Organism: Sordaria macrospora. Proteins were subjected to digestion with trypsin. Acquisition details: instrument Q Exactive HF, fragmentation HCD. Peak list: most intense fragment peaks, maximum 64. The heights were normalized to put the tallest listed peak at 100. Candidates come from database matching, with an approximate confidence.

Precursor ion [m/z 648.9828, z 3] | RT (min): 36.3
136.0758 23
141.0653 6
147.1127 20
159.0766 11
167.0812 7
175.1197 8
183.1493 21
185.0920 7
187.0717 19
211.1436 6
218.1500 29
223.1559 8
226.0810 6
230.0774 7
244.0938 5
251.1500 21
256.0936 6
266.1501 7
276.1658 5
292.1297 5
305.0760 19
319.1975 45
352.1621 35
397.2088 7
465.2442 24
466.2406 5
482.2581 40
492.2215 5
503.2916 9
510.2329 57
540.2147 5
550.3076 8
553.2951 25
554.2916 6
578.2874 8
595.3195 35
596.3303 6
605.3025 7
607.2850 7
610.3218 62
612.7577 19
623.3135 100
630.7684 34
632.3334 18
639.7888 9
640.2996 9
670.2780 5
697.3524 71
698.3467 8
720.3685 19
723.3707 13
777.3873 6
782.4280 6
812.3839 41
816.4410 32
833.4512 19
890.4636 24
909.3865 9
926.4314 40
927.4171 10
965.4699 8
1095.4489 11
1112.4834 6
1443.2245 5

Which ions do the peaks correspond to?
147.1127 y1 | 218.1500 y2 | 319.1975 y3 | 482.2581 y4 | 553.2951 y5 | 610.3218 y6 | 697.3524 y7 | 812.3839 y8 | 926.4314 y9 | 1112.4834 y11 | 159.0766 b2 | 510.2329 b5 | 623.3135 b6 | 720.3685 b7 | 833.4512 b8 | 890.4636 b9 | 909.3865 y9-NH3 | 1095.4489 y11-NH3 | 141.0653 b2-H2O | 256.0936 b3-H2O | 492.2215 b5-H2O | 605.3025 b6-H2O | 595.3195 a6 | 183.1493 internal IP-CO | 187.0717 internal GE | 211.1436 internal IP | 223.1559 internal HI-CO | 226.0810 internal EN-H2O | 230.0774 internal ND | 244.0938 internal EN | 251.1500 internal HI | 292.1297 internal GAY | 352.1621 internal DVH | 397.2088 internal PLGE | 465.2442 internal DVHI | 136.0758 Y immonium

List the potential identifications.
{"GTDVHIPLGENDSGAYTAK": "99%"}

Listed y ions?
y1, y2, y3, y4, y5, y6, y7, y8, y9 and y11.